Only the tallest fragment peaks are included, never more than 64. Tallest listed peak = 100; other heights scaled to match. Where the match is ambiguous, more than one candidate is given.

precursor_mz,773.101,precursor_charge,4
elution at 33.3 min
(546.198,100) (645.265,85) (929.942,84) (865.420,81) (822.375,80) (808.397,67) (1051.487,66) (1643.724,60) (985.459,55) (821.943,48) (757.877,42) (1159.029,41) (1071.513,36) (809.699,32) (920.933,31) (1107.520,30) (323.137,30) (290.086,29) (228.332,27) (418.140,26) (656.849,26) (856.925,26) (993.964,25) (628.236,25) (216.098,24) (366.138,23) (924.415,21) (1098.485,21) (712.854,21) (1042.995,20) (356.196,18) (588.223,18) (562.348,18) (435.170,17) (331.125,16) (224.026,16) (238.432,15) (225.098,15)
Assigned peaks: 1071.513 is y(9), 656.849 is y(11)^2, 757.877 is y(13)^2, 808.397 is y(14)^2, 865.420 is y(15)^2, 929.942 is y(16)^2, 993.964 is y(17)^2, 1051.487 is y(18)^2, 1159.029 is y(20)^2, 418.140 is b(3), 546.198 is b(4), 645.265 is b(5), 920.933 is y(16)-18^2, 985.459 is y(17)-17^2, 628.236 is b(5)-17, 216.098 is internal QS, 225.098 is internal SH, 331.125 is internal SQD
Interpretation: C[Carbamidomethyl]EQQVQSQDQENTSDLKNSEQIESHK
Match confidence: 0.99
Modified residues: carbamidomethylation on C1; Elemental formula: C122H197N39O53S; Protein match: Leucine-rich repeat flightless-interacting protein 1 (Lrrfip1, Q3UZ39); Location: 311-336; Species: Mus musculus; Observed mass: 3088.375 Da; Stretches of unproven order: C1-Q3, S7-Q8, S14-D15, L16-K17, N18-K26

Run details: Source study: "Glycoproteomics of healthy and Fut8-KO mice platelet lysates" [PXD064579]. Sample: Mus musculus. The sample was digested using trypsin. The spectra come from Orbitrap Exploris 480, and fragmentation was by HCD.